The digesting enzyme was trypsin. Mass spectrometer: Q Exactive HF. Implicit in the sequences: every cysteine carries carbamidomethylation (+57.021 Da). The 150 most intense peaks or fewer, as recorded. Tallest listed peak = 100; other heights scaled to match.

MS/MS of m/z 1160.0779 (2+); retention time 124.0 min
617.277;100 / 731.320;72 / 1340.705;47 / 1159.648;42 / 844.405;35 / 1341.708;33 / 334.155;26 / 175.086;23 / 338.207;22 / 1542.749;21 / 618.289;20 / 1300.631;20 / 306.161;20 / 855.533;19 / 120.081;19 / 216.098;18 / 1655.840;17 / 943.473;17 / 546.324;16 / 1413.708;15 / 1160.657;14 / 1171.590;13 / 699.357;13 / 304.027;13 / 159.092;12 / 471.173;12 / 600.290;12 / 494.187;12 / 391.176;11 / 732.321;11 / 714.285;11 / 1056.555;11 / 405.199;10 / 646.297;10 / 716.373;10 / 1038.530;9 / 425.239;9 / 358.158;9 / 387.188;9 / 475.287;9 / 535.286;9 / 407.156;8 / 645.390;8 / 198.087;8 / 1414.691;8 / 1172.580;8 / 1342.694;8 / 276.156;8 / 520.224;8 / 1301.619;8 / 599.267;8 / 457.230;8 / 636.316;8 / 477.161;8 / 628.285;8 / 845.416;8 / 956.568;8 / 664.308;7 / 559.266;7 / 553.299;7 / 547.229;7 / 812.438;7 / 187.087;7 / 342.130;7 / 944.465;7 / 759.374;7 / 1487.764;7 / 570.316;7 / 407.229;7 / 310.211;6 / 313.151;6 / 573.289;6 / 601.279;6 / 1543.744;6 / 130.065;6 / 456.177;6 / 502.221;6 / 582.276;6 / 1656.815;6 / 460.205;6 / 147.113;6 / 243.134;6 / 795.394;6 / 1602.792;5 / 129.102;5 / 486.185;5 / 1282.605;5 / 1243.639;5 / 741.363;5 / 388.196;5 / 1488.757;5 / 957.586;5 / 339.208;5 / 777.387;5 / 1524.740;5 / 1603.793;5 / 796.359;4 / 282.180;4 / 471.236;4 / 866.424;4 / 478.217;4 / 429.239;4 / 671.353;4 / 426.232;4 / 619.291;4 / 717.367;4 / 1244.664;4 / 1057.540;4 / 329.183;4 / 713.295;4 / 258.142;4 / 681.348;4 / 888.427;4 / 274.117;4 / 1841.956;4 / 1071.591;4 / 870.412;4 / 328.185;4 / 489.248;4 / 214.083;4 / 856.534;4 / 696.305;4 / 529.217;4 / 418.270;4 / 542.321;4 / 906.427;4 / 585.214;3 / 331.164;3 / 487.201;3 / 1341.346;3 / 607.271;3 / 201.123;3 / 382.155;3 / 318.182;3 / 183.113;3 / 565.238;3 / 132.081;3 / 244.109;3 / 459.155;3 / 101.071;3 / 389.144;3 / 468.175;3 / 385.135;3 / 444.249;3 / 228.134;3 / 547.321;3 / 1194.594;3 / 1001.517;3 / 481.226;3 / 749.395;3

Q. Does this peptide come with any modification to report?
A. None.

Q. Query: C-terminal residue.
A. It is lysine (K).

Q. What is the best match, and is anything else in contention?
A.
1. FWGSSVIEIEDLVINPDEEK - 99%

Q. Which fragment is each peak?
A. 120.081 is imm F | 129.102 is y1-H2O | 147.113 is y1 | 159.092 is imm W | 228.134 is internal IN | 243.134 is internal IE | 244.109 is internal WG | 258.142 is y2-H2O | 276.156 is y2 | 306.161 is a2 | 328.185 is internal DLV | 334.155 is b2 | 342.130 is internal PDE | 358.158 is internal IED | 387.188 is y3-H2O | 391.176 is b3 | 405.199 is y3 | 457.230 is internal EDLV | 471.173 is internal PDEE | 487.201 is internal EIED | 520.224 is y4 | 547.229 is b5-H2O | 565.238 is b5 | 599.267 is y5-H2O | 617.277 is y5 | 636.316 is a6 | 646.297 is b6-H2O | 664.308 is b6 | 731.320 is y6 | 732.321 is y6 M+1 | 749.395 is a7 | 759.374 is b7-H2O | 777.387 is b7 | 844.405 is y7 | 845.416 is y7 M+1 | 888.427 is b8-H2O | 906.427 is b8 | 943.473 is y8 | 1001.517 is b9-H2O | 1056.555 is y9 | 1171.590 is y10 | 1282.605 is y11-H2O | 1300.631 is y11 | 1413.708 is y12 | 1524.740 is y13-H2O | 1542.749 is y13 | 1543.744 is y13 M+1 | 1655.840 is y14